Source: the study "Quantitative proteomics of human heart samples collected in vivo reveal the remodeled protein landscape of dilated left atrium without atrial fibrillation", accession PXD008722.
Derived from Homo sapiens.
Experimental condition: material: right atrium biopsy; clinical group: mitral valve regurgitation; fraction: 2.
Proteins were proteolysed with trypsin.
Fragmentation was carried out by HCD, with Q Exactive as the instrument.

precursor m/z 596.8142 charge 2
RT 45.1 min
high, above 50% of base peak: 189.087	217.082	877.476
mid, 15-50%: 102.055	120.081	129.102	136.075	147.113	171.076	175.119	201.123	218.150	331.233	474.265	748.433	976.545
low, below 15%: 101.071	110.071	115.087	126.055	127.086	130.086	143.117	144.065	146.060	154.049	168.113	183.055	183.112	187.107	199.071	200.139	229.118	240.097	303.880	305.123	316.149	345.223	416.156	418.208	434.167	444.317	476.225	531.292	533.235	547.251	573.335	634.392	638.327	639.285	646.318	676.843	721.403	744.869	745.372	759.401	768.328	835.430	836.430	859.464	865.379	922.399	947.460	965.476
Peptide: SEVENW[+3.9949]LLAK - 90%
Mods: oxidation to kynurenine on W6
Formula: C53H85N13O18
Calculated monoisotopic mass: 1191.6136 Da
Error: +0.2 ppm
Matched intensity: 64%
Backbone bonds with an ion: 8 of 9
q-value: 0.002
Protein: Transmembrane protein 143 (TMEM143, Q96AN5)
Position in protein: 396-405
Protein's organism: Homo sapiens
Neutral mass: 1191.614 Da
Residues the ladder does not order: S1-E2
Fragment ions:
mz,ion
147.113,y(1) +K
218.150,y(2) +A
331.233,y(3) +L
444.317,y(4) +L
634.392,y(5) +W[+3.9949]
748.433,y(6) +N
877.476,y(7) +E
976.545,y(8) +V
217.082,b(2) +SE
316.149,b(3) +V
129.102,y(1)-H2O
130.086,y(1)-NH3
200.139,y(2)-H2O
201.123,y(2)-NH3
859.464,y(7)-H2O
199.071,b(2)-H2O
189.087,a(2)
229.118,internal-EV
305.123,internal-NW[+3.9949]
416.156,internal-ENW[+3.9949]-H2O
418.208,internal-NW[+3.9949]L
434.167,internal-ENW[+3.9949]
531.292,internal-NW[+3.9949]LL
533.235,internal-VENW[+3.9949]
547.251,internal-ENW[+3.9949]L
102.055,imm. E